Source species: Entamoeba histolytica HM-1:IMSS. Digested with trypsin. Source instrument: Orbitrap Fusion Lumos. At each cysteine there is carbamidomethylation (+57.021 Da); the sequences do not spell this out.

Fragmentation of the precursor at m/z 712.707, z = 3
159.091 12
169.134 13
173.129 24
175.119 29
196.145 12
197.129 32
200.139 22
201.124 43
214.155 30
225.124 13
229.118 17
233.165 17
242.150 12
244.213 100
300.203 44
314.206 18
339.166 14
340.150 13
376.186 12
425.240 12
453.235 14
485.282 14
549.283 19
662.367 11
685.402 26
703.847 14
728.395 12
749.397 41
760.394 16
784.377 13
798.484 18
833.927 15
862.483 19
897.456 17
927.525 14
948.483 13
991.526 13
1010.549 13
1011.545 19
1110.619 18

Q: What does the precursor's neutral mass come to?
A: It is 2135.099 Da, since (m/z − 1.00728) × 3 gives that value.

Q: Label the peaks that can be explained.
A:
175.119 → y1
549.283 → y5
662.367 → y6
749.397 → y7
862.483 → y8
991.526 → y9
703.847 → y13²⁺
760.394 → y14²⁺
833.927 → y15²⁺
242.150 → b2
485.282 → y5-CH4SO
685.402 → y7-CH4SO
798.484 → y8-CH4SO
927.525 → y9-CH4SO
728.395 → y14-CH4SO²⁺
225.124 → b2-NH3
339.166 → b3-H2O
340.150 → b3-NH3
453.235 → b4-NH3
214.155 → a2
314.206 → internal-ISL
376.186 → internal-DLF

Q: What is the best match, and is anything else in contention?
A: QLDLFIN(+0.98)GDKEISLGM(+15.99)VAR (95%)

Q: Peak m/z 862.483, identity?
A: At m/z 862.483 the ion is y8, which denotes the last 8 residues (ISLGMVAR), charge 1+.